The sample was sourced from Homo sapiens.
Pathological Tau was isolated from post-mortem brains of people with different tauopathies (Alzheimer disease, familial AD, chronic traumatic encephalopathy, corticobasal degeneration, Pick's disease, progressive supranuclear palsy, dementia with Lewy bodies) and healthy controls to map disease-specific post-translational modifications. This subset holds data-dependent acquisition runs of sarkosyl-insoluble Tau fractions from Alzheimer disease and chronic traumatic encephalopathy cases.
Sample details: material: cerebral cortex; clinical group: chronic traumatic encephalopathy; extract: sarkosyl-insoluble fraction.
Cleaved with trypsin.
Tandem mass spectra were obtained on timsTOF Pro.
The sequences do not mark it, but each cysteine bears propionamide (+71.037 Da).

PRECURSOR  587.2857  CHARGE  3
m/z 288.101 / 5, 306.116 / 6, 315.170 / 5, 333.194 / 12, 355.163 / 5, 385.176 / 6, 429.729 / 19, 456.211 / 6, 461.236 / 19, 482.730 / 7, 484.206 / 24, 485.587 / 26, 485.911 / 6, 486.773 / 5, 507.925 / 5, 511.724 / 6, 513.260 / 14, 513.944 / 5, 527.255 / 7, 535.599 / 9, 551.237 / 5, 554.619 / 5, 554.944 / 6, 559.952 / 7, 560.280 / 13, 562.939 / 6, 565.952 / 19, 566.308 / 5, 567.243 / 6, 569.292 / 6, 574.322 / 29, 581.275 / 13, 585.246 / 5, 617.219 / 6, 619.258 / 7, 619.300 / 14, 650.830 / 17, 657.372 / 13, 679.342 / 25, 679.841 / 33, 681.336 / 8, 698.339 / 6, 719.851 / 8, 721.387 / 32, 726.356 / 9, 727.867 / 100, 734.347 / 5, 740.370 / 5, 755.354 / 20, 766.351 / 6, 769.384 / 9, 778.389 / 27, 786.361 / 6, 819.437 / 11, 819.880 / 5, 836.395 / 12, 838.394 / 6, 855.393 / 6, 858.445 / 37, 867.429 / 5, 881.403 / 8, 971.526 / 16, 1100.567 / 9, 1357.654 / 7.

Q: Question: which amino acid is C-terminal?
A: Residue: lysine (K).

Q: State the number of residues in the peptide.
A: Peptide length = 16 residues.

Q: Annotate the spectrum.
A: 288.101 (b3-H2O); 306.116 (b3); 315.170 (y3-NH3); 355.163 (internal PGEA); 429.729 (y7 2+); 461.236 (y4); 484.206 (internal PGEAE); 565.952 (p-CH4SO 3+); 574.322 (y5); 581.275 (p-H2O 3+); 650.830 (y11 2+); 679.342 (y12 2+); 679.841 (y12 2+ M+1); 721.387 (y6); 727.867 (y13 2+); 769.384 (y14-H2O 2+); 778.389 (y14 2+); 838.394 (b9-CH4SO); 858.445 (y7); 971.526 (y8); 1100.567 (y9); 1357.654 (y12)

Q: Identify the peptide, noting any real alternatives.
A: GM(ox)TPGEAEIHFLENAK - 0.99